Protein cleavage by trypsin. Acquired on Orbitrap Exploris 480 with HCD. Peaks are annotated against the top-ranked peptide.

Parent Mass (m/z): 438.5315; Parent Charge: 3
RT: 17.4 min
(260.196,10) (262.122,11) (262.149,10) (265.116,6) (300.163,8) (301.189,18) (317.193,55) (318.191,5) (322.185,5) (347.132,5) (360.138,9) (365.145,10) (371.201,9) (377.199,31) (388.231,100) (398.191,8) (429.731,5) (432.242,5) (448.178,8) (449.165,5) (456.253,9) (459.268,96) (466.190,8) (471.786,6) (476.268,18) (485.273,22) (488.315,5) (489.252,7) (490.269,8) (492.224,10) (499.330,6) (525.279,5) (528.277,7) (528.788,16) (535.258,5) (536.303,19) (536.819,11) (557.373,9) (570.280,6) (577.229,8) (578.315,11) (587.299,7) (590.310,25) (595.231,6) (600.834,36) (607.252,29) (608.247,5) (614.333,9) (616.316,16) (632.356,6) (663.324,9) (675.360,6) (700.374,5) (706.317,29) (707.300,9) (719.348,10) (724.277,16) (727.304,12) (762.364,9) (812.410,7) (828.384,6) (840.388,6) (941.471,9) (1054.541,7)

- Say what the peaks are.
  * 317.193 = y3 +AAR
* 388.231 = y4 +A
* 459.268 = y5 +A
* 590.310 = y6 +M
* 719.348 = y7 +E
* 365.145 = b3 +NSY
* 466.190 = b4 +T
* 595.231 = b5 +E
* 724.277 = b6 +E
* 300.163 = y3-NH3
* 371.201 = y4-NH3
* 347.132 = b3-H2O
* 448.178 = b4-H2O
* 449.165 = b4-NH3
* 577.229 = b5-H2O
* 265.116 = internal YT
* 360.138 = internal TEE

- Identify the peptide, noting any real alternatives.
  NSYTEEMAAAAR (99%)

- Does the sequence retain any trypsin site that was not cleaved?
  Zero.

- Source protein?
  2-oxoisovalerate dehydrogenase subunit alpha (MXAN_4564, Q1D3P1), residues 303 to 314.

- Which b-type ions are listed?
  b3, b4, b5 and b6.

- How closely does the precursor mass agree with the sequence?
  Calculation gives m/z 438.5312, hence an error of +0.7 ppm.